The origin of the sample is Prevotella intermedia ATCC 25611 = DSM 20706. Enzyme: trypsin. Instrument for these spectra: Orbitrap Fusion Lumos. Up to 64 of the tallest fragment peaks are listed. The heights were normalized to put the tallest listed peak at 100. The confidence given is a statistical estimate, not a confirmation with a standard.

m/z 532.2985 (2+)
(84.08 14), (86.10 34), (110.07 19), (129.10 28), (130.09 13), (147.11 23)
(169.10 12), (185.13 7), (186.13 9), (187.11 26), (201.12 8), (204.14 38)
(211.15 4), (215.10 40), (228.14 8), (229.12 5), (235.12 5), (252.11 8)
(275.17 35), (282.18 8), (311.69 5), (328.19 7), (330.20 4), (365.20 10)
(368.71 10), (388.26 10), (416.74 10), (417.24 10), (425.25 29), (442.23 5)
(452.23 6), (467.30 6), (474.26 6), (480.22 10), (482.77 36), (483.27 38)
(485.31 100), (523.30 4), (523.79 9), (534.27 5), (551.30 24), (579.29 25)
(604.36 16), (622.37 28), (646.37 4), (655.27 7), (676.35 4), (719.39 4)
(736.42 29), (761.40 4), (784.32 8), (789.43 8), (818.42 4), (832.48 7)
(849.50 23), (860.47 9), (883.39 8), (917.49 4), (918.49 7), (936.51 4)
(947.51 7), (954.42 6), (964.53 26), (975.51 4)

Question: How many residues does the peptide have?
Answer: 10 residues in total.

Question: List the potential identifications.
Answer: VDLNHPLAGK
Est. probability: 99%

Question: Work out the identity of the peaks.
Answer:
* 147.11 = y1
* 204.14 = y2
* 275.17 = y3
* 388.26 = y4
* 485.31 = y5
* 622.37 = y6
* 311.69 = y6 2+
* 736.42 = y7
* 368.71 = y7 2+
* 849.50 = y8
* 425.25 = y8 2+
* 964.53 = y9
* 482.77 = y9 2+
* 215.10 = b2
* 328.19 = b3
* 442.23 = b4
* 579.29 = b5
* 676.35 = b6
* 789.43 = b7
* 860.47 = b8
* 917.49 = b9
* 129.10 = y1-H2O
* 130.09 = y1-NH3
* 186.13 = y2-H2O
* 719.39 = y7-NH3
* 832.48 = y8-NH3
* 416.74 = y8-NH3 2+
* 947.51 = y9-NH3
* 474.26 = y9-NH3 2+
* 187.11 = a2
* 551.30 = a5
* 523.30 = prec-H2O 2+
* 523.79 = prec-NH3 2+
* 185.13 = int. LA
* 201.12 = int. DL-CO
* 211.15 = int. PL
* 228.14 = int. LN
* 229.12 = int. DL
* 235.12 = int. HP
* 252.11 = int. NH
* 282.18 = int. PLA
* 365.20 = int. LNH
* 480.22 = int. DLNH
* 84.08 = imm K-NH3
* 86.10 = imm L/I
* 110.07 = imm H
* 417.24 = y8-NH3 2+ iso1
* 483.27 = y9 2+ iso1

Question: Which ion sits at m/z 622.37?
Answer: The ion at m/z 622.37 is y6, corresponding to the last 6 residues (HPLAGK), charge 1+.